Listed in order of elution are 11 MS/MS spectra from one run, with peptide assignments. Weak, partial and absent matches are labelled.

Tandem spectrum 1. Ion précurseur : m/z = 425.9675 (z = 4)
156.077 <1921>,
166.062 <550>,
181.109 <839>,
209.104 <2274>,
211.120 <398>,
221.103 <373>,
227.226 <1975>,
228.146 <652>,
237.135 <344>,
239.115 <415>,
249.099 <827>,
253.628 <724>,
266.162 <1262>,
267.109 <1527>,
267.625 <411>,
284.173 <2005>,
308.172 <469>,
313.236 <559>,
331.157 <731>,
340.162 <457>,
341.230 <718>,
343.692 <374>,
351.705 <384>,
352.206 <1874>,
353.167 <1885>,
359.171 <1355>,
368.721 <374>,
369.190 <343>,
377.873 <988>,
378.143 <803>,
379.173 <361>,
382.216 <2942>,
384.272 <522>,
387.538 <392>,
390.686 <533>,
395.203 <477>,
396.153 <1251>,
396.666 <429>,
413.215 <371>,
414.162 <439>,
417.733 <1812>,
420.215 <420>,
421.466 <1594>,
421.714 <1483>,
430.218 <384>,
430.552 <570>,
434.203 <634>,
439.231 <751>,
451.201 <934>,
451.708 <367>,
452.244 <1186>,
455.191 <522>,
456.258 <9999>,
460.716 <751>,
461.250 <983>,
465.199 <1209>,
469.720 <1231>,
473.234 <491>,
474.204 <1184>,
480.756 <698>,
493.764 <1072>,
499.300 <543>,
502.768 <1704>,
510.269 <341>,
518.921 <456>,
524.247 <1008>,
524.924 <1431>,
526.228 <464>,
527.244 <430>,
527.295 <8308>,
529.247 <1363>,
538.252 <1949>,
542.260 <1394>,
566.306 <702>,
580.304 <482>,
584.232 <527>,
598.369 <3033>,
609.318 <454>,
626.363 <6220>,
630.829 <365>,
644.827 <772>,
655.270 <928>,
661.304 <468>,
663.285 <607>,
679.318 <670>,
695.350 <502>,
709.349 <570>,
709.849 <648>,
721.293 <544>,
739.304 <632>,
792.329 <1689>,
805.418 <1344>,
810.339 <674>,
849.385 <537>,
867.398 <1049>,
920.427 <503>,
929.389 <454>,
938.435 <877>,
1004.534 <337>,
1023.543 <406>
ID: not identified

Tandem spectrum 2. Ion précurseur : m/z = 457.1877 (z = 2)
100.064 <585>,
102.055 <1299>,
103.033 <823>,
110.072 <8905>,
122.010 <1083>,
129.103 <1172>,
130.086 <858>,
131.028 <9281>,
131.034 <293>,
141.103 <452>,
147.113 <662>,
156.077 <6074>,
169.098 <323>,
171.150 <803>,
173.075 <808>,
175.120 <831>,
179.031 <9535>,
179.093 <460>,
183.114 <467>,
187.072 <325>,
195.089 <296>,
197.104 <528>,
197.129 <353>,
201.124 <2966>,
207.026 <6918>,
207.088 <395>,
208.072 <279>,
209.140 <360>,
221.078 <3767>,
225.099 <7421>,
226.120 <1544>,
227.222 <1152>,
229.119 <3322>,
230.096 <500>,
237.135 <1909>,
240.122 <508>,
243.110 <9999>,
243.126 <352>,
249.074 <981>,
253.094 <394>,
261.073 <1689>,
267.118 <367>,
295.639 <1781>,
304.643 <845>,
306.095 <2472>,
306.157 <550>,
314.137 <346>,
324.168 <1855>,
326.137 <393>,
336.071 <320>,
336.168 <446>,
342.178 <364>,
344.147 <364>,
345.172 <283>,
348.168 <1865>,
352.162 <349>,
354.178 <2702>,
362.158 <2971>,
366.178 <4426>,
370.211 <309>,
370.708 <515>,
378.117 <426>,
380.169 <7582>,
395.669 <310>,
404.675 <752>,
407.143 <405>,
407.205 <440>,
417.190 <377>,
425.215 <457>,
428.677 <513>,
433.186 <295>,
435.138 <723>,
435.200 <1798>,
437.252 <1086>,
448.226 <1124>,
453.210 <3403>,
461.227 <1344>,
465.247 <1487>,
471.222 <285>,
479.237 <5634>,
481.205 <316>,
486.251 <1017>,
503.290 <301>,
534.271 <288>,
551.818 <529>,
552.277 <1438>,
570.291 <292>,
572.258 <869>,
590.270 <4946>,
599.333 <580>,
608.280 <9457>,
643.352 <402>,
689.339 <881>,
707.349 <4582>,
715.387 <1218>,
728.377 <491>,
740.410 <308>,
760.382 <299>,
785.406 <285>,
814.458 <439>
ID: GC[+45.9877]VEVHSH 90%
Peak labels: y1 = 156.077, y2 = 243.110, y3 = 380.169, y4 = 479.237, y4^2 = 240.122, y5 = 608.280, y5^2 = 304.643, y6 = 707.349, y6^2 = 354.178, y7^2 = 428.677, b2 = 207.026, b3 = 306.095, b4 = 435.138, y2-H2O = 225.099, y3-H2O = 362.158, y4-H2O = 461.227, y5-H2O = 590.270, y5-H2O^2 = 295.639, y6-H2O = 689.339, y6-H2O^2 = 345.172, a2 = 179.031, a4 = 407.143, internal-VE-CO = 201.124, internal-VH-CO = 209.140, internal-C[+45.9877]V-CO = 221.078, internal-VE = 229.119, internal-VH = 237.135, internal-C[+45.9877]V = 249.074, internal-VHS-H2O = 306.157, internal-VHS = 324.168, internal-EVH-H2O = 348.168, internal-EVH = 366.178, internal-C[+45.9877]VE = 378.117, internal-EVHS = 453.210, internal-VEVH = 465.247, immonium E = 102.055, immonium H = 110.072

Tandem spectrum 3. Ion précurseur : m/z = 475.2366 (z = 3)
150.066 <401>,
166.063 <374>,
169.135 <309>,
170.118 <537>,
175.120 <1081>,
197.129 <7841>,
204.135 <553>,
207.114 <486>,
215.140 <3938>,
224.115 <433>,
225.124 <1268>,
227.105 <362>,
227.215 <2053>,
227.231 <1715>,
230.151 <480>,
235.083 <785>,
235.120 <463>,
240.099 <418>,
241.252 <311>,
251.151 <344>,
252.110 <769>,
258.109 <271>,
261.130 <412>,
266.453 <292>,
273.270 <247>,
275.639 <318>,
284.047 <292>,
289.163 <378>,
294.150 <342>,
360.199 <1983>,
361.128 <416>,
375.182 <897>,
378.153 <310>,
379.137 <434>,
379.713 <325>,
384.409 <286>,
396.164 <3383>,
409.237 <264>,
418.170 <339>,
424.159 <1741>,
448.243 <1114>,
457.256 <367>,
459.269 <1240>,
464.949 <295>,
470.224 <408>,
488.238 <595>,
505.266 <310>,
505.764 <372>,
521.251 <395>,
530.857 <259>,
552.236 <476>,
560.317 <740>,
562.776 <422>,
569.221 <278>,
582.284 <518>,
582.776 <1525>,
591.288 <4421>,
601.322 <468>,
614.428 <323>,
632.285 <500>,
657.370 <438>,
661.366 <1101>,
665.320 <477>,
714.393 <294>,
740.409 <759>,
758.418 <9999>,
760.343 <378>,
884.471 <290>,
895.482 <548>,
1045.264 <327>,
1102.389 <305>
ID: EIGN[+0.9840]NHPTTVANR 75%; EIGNN[+0.9840]HPTTVANR 25%
These differ only in where the modification sits.
Peak labels, taking the likeliest candidate: y1 = 175.120, y2 = 289.163, y3 = 360.199, y4 = 459.269, y5 = 560.317, y6 = 661.366, y7 = 758.418, y7^2 = 379.713, y8 = 895.482, y8^2 = 448.243, y9^2 = 505.266, y10^2 = 562.776, y11^2 = 591.288, y7-H2O = 740.409, y11-H2O^2 = 582.284, y11-NH3^2 = 582.776, b2-H2O = 225.124, a2 = 215.140, internal-NH-CO = 224.115, internal-HP = 235.120, internal-NH = 252.110, internal-GN[+0.9840]NH = 424.159, y9^2 isotope = 505.764

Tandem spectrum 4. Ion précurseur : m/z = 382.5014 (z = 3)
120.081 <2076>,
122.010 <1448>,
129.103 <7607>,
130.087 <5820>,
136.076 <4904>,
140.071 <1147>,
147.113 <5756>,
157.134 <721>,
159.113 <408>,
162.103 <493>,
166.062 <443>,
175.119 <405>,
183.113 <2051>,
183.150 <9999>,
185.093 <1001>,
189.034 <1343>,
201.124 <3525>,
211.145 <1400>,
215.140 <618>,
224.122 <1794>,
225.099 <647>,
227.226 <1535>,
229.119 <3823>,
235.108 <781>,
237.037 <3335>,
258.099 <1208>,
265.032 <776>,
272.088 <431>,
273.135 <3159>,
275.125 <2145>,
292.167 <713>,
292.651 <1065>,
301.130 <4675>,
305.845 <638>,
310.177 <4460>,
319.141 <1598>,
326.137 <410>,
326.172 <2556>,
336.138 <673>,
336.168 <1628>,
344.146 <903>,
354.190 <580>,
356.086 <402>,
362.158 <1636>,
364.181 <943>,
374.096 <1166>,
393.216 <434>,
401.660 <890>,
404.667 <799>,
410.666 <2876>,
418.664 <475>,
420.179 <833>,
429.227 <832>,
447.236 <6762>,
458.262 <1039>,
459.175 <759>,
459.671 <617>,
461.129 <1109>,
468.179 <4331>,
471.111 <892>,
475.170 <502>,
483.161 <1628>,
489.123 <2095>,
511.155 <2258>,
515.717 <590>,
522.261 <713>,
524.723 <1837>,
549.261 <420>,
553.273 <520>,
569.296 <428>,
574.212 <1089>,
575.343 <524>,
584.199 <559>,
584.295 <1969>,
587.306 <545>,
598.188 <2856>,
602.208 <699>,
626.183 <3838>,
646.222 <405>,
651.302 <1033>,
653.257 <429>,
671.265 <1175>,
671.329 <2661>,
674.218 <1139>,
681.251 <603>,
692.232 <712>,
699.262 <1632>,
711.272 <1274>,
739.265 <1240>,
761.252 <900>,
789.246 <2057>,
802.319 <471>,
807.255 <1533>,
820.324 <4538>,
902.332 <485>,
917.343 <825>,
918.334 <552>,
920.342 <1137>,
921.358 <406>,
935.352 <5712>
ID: PLDC[+45.9877]SHHYK 90%
Peak labels: y1 = 147.113, y2 = 310.177, y3 = 447.236, y3^2 = 224.122, y4 = 584.295, y4^2 = 292.651, y5 = 671.329, y5^2 = 336.168, y6 = 820.324, y6^2 = 410.666, y7 = 935.352, y7^2 = 468.179, y8^2 = 524.723, b2 = 211.145, b3 = 326.172, b4 = 475.170, b6 = 699.262, b7^2 = 418.664, y1-H2O = 129.103, y1-NH3 = 130.087, y2-H2O = 292.167, y3-H2O = 429.227, y6-H2O = 802.319, y6-H2O^2 = 401.660, y7-H2O = 917.343, y7-H2O^2 = 459.175, y7-NH3^2 = 459.671, y8-H2O^2 = 515.717, b6-H2O = 681.251, a2 = 183.150, a6 = 671.265, internal-LD-CO = 201.124, internal-SH = 225.099, internal-LD = 229.119, internal-C[+45.9877]S = 237.037, internal-DC[+45.9877] = 265.032, internal-HY-CO = 273.135, internal-HH = 275.125, internal-HY = 301.130, internal-SHH-H2O = 344.146, internal-C[+45.9877]SH-H2O = 356.086, internal-SHH = 362.158, internal-C[+45.9877]SH = 374.096, internal-DC[+45.9877]SH = 489.123, internal-C[+45.9877]SHH = 511.155, immonium Y = 136.076

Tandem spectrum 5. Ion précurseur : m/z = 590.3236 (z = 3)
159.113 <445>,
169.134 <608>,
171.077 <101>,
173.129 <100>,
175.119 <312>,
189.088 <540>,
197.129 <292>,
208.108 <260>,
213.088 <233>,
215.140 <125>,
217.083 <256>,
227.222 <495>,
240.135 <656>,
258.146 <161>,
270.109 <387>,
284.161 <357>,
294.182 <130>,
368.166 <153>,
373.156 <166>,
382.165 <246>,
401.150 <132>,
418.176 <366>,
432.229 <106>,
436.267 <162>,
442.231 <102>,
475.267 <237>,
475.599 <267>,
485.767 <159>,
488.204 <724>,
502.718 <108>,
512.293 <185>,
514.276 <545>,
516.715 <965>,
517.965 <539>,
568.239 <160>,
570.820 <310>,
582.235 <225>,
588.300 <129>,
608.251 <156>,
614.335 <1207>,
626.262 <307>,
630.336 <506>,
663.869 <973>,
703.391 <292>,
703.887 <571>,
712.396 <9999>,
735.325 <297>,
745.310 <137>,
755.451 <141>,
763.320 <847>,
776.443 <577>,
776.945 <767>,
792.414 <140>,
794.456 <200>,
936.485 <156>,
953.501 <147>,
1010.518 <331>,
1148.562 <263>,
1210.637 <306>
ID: SEKPVSLGPSRPGPFGR at M+1 99%
Peak labels: y1 = 175.119, y6 = 630.336, y9^2 = 485.767, y10^2 = 514.276, y11^2 = 570.820, y12^2 = 614.335, y13^2 = 663.869, y14^2 = 712.396, y14^3 = 475.267, y15^2 = 776.443, y15^3 = 517.965, b2 = 217.083, b4 = 442.231, y9-NH3 = 953.501, y10-NH3 = 1010.518, y12-NH3 = 1210.637, y14-H2O^2 = 703.391, y14-NH3^2 = 703.887, a2 = 189.088, internal-PV-CO = 169.134, internal-PV = 197.129, internal-EK-H2O = 240.135, internal-EK = 258.146, internal-PVS = 284.161, y14^3 isotope = 475.599, y15^2 isotope = 776.945

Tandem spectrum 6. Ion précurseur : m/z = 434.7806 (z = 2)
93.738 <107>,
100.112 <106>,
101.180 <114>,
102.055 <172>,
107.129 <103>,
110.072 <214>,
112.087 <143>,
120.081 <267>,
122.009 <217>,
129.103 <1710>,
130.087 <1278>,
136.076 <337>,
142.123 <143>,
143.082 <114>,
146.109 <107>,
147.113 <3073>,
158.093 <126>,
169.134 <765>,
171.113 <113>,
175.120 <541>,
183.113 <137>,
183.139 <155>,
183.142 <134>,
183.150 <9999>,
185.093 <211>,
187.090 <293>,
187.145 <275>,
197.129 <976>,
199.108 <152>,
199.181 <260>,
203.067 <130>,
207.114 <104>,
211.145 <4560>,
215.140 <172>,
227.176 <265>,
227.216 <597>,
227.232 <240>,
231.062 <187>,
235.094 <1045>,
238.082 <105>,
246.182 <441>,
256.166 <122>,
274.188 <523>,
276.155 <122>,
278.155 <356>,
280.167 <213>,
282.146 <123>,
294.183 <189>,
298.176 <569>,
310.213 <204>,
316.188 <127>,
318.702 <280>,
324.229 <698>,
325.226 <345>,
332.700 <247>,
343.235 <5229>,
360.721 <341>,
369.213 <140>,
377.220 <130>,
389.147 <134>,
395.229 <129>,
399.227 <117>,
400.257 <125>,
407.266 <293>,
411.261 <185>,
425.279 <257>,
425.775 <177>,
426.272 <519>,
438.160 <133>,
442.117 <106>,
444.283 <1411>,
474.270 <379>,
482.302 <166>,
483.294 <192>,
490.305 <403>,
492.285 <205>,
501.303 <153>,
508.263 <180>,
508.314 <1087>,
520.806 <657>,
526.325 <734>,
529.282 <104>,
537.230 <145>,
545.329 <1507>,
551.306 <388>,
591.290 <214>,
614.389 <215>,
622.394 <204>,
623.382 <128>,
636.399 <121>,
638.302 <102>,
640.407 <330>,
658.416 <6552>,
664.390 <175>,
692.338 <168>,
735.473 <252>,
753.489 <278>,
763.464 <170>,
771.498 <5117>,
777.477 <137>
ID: PLLTTPVK 99%
Peak labels: y1 = 147.113, y2 = 246.182, y3 = 343.235, y4 = 444.283, y5 = 545.329, y6 = 658.416, y7 = 771.498, b2 = 211.145, b3 = 324.229, b4 = 425.279, b5 = 526.325, b6 = 623.382, y1-H2O = 129.103, y1-NH3 = 130.087, y3-H2O = 325.226, y4-H2O = 426.272, y6-H2O = 640.407, y7-H2O = 753.489, b4-H2O = 407.266, b5-H2O = 508.314, a2 = 183.150, prec-H2O^2 = 425.775, internal-PV-CO = 169.134, internal-TP-CO = 171.113, internal-LT-CO = 187.145, internal-PV = 197.129, internal-TP = 199.108, internal-LL-CO = 199.181, internal-LT = 215.140, internal-LL = 227.176, internal-TPV-H2O = 280.167, internal-TPV = 298.176, internal-LTT = 316.188, internal-TTPV = 399.227

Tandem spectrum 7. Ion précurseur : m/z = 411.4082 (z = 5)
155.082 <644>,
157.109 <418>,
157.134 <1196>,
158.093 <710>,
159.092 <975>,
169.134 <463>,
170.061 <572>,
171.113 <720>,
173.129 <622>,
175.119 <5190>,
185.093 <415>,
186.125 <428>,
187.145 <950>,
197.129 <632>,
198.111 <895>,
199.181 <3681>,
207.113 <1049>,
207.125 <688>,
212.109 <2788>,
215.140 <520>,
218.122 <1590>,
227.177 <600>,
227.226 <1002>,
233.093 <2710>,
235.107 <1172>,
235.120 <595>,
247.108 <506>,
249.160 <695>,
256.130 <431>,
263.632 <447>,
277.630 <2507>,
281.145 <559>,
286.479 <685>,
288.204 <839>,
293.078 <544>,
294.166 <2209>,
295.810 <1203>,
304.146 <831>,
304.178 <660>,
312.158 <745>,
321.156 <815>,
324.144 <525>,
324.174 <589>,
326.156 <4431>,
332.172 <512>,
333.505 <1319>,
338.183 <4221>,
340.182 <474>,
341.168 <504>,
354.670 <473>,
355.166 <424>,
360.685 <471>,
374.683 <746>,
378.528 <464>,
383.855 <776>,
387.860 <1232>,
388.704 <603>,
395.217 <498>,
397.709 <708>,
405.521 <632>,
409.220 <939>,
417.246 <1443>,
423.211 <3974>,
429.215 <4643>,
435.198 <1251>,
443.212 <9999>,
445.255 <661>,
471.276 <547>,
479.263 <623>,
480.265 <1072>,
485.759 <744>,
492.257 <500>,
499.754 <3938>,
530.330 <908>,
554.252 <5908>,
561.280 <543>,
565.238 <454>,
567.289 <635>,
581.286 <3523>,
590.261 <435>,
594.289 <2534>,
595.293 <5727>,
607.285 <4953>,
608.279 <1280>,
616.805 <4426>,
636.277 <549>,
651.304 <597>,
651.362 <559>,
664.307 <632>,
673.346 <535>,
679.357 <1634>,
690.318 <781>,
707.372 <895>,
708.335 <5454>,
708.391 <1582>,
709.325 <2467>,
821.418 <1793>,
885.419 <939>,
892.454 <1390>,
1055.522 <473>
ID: RHEMPPHIYAITDT[-18.0106]AYR 75%; RHEMPPHIYAITD[-18.0106]TAYR 15%
These differ only in where the modification sits.
Peak labels, taking the likeliest candidate: y1 = 175.119, y2 = 338.183, y3 = 409.220, y4 = 492.257, y5 = 607.285, y5^2 = 304.146, y6 = 708.335, y6^2 = 354.670, y7 = 821.418, y8 = 892.454, y9 = 1055.522, b2 = 294.166, b3 = 423.211, b3^2 = 212.109, b4 = 554.252, b4^2 = 277.630, b5 = 651.304, b5^2 = 326.156, b6^2 = 374.683, b7 = 885.419, b7^2 = 443.212, b7^3 = 295.810, b8^2 = 499.754, b8^3 = 333.505, b9^2 = 581.286, b9^3 = 387.860, b10^2 = 616.805, b11^2 = 673.346, y1-H2O = 157.109, y1-NH3 = 158.093, y2-NH3 = 321.156, y5-NH3 = 590.261, y6-H2O = 690.318, a3 = 395.217, internal-T[-18.0106]A = 155.082, internal-IT-CO = 187.145, internal-IT-H2O = 197.129, internal-YA-CO = 207.113, internal-PH-CO = 207.125, internal-IT = 215.140, internal-YA = 235.107, internal-PH = 235.120, internal-PPH = 332.172, internal-PPHI = 445.255, internal-PPHIYA = 679.357

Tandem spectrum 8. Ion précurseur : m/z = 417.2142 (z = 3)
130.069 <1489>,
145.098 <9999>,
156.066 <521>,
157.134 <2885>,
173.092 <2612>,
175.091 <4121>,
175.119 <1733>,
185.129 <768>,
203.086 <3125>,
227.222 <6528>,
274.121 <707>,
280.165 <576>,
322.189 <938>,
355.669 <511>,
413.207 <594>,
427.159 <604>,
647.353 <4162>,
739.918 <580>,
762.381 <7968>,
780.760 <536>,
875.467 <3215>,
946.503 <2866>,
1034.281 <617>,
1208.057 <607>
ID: TAMALDET[-18.0106]LFR 55%; TAMALDE[-18.0106]TLFR 25%
These differ only in where the modification sits.
Peak labels, taking the likeliest candidate: y1 = 175.119, y2 = 322.189, y5 = 647.353, y6 = 762.381, y7 = 875.467, y8 = 946.503, b2 = 173.092, a2 = 145.098, internal-AL-CO = 157.134, internal-AM-CO = 175.091, internal-AL = 185.129, internal-AM = 203.086, internal-AMA = 274.121

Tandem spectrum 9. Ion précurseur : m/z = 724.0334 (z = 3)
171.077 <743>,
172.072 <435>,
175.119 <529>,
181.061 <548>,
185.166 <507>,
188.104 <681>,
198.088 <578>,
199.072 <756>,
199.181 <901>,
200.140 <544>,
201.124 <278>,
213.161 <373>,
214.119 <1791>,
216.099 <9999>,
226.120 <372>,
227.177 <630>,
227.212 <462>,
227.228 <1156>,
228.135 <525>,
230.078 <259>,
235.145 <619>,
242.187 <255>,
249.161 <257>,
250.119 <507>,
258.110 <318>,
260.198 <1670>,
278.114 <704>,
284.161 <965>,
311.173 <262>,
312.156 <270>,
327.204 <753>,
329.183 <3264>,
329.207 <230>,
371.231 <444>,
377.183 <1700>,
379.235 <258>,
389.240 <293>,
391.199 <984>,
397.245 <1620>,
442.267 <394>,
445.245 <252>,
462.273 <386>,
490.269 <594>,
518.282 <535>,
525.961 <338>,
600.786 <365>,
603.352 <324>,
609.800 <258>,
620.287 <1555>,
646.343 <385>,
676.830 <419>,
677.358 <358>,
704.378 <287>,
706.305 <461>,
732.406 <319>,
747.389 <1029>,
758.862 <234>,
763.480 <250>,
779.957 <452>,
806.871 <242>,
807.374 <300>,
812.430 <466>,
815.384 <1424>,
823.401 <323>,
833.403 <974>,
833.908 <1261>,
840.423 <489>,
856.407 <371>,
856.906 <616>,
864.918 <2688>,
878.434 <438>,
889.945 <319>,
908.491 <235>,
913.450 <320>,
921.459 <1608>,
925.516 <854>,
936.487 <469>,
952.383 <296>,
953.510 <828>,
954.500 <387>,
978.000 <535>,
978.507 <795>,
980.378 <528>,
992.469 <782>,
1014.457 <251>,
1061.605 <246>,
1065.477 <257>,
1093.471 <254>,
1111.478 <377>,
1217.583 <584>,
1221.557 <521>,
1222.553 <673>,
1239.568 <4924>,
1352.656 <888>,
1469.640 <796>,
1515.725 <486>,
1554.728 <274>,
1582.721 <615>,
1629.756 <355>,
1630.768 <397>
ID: unassigned

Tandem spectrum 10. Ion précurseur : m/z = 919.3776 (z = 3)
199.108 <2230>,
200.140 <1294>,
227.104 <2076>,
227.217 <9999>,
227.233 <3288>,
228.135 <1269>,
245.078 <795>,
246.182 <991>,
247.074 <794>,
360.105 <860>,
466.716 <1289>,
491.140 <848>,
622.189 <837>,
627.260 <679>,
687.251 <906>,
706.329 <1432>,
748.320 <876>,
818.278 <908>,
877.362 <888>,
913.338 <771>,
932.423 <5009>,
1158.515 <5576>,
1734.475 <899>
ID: NLEDFEEMMDEDVPEPEEESDVK at M+1 90%
Peak labels: y2 = 246.182, y6 = 706.329, y8 = 932.423, y8^2 = 466.716, y10 = 1158.515, b2 = 228.135, b6 = 748.320, b7 = 877.362, a2 = 200.140, internal-PE-CO = 199.108, internal-PE = 227.104, internal-ED = 245.078, internal-MD = 247.074, internal-DED = 360.105, internal-PEEESD = 687.251

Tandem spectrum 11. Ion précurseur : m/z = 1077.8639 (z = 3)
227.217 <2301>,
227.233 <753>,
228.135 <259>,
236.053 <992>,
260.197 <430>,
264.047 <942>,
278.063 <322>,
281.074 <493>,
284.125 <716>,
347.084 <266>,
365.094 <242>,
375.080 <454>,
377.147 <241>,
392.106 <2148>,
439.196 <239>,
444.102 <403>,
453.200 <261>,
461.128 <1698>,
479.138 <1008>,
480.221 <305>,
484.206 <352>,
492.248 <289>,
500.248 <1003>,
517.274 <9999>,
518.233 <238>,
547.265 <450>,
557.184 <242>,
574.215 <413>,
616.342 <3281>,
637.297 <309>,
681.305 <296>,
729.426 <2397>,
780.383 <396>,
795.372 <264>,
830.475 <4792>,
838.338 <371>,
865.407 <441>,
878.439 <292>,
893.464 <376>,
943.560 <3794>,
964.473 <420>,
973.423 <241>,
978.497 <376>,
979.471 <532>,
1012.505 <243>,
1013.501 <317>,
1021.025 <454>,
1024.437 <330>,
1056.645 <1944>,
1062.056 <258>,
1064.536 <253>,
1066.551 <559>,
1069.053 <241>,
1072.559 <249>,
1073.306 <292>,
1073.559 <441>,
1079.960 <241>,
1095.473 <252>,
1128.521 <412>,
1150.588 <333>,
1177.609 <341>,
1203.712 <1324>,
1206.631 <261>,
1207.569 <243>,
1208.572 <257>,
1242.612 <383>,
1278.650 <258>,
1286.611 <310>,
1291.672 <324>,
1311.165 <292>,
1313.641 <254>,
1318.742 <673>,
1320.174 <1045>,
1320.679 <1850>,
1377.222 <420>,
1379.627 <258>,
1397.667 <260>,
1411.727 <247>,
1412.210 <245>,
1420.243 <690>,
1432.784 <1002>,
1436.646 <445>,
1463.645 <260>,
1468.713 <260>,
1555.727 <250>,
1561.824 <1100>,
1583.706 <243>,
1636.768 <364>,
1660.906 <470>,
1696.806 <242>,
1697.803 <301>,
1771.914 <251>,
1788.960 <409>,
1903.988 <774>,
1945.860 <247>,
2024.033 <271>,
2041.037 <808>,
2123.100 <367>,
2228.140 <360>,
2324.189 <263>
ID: NC[+45.9877]QSLGGNLASVHDQVENDFLLTLVPGSTR at M+1 90%
Peak labels: y5 = 517.274, y6 = 616.342, y7 = 729.426, y8 = 830.475, y9 = 943.560, y10 = 1056.645, y11 = 1203.712, y12 = 1318.742, y13 = 1432.784, y14 = 1561.824, y15 = 1660.906, y16 = 1788.960, y17 = 1903.988, y18 = 2041.037, y18^2 = 1021.025, y24^2 = 1291.672, y25^2 = 1320.174, y27^2 = 1420.243, b2 = 264.047, b3 = 392.106, b4 = 479.138, y5-NH3 = 500.248, y16-NH3 = 1771.914, y18-NH3^2 = 1012.505, y19-NH3 = 2123.100, y25-H2O^2 = 1311.165, y27-NH3^2 = 1411.727, b3-NH3 = 375.080, b4-H2O = 461.128, b5-H2O = 574.215, b26-NH3^2 = 1397.667, a2 = 236.053, internal-NL = 228.135, internal-C[+45.9877]Q = 278.063, internal-C[+45.9877]QS-H2O = 347.084, internal-C[+45.9877]QS = 365.094, internal-NDF = 377.147, internal-SVHD = 439.196, internal-VHDQ = 480.221, y25^2 isotope = 1320.679

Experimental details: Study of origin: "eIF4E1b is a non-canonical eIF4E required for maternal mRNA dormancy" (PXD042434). Sample: Danio rerio. Digestion enzyme: trypsin. Fragmented by HCD.